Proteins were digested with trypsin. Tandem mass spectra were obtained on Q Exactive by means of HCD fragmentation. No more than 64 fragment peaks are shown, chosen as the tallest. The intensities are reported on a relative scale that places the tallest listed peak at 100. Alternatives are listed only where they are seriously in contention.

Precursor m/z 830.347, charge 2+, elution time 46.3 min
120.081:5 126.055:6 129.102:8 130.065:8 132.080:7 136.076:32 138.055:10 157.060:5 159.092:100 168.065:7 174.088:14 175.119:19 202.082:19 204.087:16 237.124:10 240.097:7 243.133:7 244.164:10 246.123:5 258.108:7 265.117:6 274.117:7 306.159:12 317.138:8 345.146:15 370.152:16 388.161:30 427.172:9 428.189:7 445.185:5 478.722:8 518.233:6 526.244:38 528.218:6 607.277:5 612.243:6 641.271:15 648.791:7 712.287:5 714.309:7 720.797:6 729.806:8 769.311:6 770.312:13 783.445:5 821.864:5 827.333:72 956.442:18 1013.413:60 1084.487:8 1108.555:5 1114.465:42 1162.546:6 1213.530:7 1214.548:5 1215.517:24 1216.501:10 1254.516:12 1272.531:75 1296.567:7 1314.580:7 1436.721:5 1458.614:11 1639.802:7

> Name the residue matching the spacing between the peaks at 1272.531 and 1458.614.
A difference of 186.083 is observed; it matches tryptophan (W), residue mass 186.079.

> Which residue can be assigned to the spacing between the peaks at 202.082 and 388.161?
The difference is 186.079, which corresponds to tryptophan (W), residue mass 186.079.

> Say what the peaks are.
y1 = 175.119, y2 = 306.159, y4 = 526.244, y5 = 641.271, y6 = 770.312, y7 = 827.333, y8 = 1013.413, y9 = 1114.465, y10 = 1215.517, y11 = 1272.531, y12 = 1458.614, y12^2+ = 729.806, b2 = 202.082, b3 = 388.161, b4 = 445.185, y11-18 = 1254.516, y12-18^2+ = 720.797, b3-18 = 370.152, b4-18 = 427.172, b5-18 = 528.218, a2 = 174.088, internal SW-28 = 246.123, internal SW = 274.117, immonium Y = 136.076, immonium W = 159.092

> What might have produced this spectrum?
1) NSWGTTWGEDGYMR, probability 99%

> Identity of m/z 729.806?
m/z 729.806 is labelled y12^2+, which refers to the last 12 residues (WGTTWGEDGYMR), charge 2+.